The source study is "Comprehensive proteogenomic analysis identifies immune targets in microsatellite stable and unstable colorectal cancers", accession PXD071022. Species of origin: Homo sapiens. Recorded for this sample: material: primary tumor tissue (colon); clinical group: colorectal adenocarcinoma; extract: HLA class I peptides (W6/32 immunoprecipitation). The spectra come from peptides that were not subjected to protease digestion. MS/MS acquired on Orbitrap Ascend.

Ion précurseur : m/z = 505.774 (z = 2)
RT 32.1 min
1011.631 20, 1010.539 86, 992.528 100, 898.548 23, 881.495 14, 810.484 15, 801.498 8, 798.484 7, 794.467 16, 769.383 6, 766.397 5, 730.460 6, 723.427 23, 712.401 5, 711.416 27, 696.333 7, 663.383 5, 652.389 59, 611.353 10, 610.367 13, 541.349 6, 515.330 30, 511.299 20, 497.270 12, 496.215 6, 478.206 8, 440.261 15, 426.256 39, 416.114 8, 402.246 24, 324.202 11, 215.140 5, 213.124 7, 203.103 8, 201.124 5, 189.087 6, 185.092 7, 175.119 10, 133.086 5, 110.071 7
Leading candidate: ESAAHILNR
Probability correct: 99%
Mods: none
Calculated monoisotopic mass: 1009.5305 Da
Bonds covered: 7 of 8
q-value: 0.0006
From protein: 2-acylglycerol O-acyltransferase 2 (MOGAT2, Q3SYC2)
Location: 166-174
Species: Homo sapiens
Measured neutral mass: 1009.533 Da
Stretches of unproven order: L7-N8
Identified fragments:
175.119 y1
402.246 y3
515.330 y4
652.389 y5
723.427 y6
794.467 y7
881.495 y8
496.215 b5
478.206 b5-18
189.087 a2
1010.539 parent
110.071 immonium H